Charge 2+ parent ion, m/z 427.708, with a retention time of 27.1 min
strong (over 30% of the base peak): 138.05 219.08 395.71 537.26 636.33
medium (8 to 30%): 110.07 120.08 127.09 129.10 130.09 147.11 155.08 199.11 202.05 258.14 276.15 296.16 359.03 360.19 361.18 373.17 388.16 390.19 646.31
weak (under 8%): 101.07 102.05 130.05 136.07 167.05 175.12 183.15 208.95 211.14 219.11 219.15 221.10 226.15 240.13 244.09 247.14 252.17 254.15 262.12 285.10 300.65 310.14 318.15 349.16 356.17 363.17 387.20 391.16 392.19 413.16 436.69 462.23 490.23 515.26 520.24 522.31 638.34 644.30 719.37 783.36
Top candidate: AM(+15.99)VFNEK [99%]
Calculated mass: 853.4004 Da
Cleavages seen: 6 of 6
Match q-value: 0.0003
Species: Blautia producta
Measured neutral mass: 853.401 Da
Residues the ladder does not order: none
Annotation: 147.11 [y1] | 276.15 [y2] | 390.19 [y3] | 537.26 [y4] | 636.33 [y5] | 783.36 [y6] | 392.19 [y6++] | 219.08 [b2] | 318.15 [b3] | 129.10 [y1-H2O] | 130.09 [y1-NH3] | 258.14 [y2-H2O] | 373.17 [y3-NH3] | 520.24 [y4-NH3] | 719.37 [y6-CH4SO] | 360.19 [y6-CH4SO++] | 155.08 [b2-CH4SO] | 254.15 [b3-CH4SO] | 515.26 [b5-CH4SO] | 644.30 [b6-CH4SO] | 395.71 [prec-CH4SO++] | 361.18 [internal VFN] | 391.16 [internal FNE] | 490.23 [internal VFNE] | 102.05 [E immonium] | 120.08 [F immonium]

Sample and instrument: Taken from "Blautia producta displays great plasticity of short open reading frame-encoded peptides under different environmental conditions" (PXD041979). The biological material was derived from Blautia producta ATCC 27340 = DSM 2950. Sample details: strain: DSM 2950; genome: CP039126; material: cells; time: exponential phase; medium: YCFA; extract: low-molecular-weight fraction, basic depletion (ACN/TEAB). The peptides come from proteins digested with trypsin. How were the ions fragmented? By HCD.